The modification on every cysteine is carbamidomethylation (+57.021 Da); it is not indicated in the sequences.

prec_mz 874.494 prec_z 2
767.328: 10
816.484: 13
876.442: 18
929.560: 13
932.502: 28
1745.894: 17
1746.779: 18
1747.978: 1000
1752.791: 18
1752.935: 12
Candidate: KVEFVSELPK[hydroxyisobutyryl]TVTGK
Probability correct: 0.20
Competing matches: KVEFVSELPKTVTGK[hydroxyisobutyryl] [0.20]
Too few site-determining ions to place the modification firmly.
Matched peaks under the best match:
767.328: 10 (?)
816.484: 13 (y7)
876.442: 18 (?)
929.560: 13 (y8)
932.502: 28 (b8)
1745.894: 17 (?)
1746.779: 18 (?)
1747.978: 1000 (precursor)
1752.791: 18 (?)
1752.935: 12 (?)

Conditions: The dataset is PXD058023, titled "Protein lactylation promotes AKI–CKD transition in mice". The sample originates from Mus musculus. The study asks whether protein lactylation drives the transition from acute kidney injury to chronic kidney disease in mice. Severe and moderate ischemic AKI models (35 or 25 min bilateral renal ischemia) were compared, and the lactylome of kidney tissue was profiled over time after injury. Recorded for this sample: material: kidney. The digesting enzyme was trypsin. The experiment used timsTOF Pro as its mass spectrometer. The software merged each recognised isotope cluster into one peak at charge 1.